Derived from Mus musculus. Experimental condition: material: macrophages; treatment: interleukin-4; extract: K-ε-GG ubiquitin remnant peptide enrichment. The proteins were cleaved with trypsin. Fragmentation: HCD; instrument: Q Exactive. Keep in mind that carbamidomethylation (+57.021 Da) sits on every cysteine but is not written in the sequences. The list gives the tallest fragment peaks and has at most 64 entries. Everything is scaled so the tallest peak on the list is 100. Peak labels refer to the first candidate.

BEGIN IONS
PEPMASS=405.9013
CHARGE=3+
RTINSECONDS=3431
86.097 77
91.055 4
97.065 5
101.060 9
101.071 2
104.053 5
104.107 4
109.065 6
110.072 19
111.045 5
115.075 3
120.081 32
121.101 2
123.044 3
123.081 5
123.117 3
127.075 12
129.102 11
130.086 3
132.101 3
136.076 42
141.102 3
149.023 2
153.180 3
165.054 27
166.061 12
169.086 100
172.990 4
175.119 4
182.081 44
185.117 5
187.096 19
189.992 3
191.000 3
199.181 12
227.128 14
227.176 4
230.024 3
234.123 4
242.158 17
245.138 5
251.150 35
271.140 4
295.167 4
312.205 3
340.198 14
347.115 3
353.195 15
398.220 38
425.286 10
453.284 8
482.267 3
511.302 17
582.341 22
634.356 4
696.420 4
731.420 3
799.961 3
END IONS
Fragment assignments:
- 182.08: y1
- 295.17: y2
- 634.36: y4
- 353.20: y5++
- 251.15: b2
- 398.22: b3
- 511.30: b4
- 582.34: b5
- 340.20: b6++
- 453.28: int(PK(gg)I)
- 86.10: imm. L/I
- 110.07: imm. H
- 120.08: imm. F
- 136.08: imm. Y
ID: IHFIAPK(gg)IY (99%)
PTMs: a diglycine remnant of ubiquitin on K7
Formula: C60H90N14O13
Calculated monoisotopic mass: 1214.6812 Da
Mass error: +0.7 ppm
Explained intensity: 51%
Bond coverage: 7 of 8
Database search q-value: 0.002
Organism: Mus musculus
Termini: one end was not made by the enzyme
Stretches of unproven order: I1-H2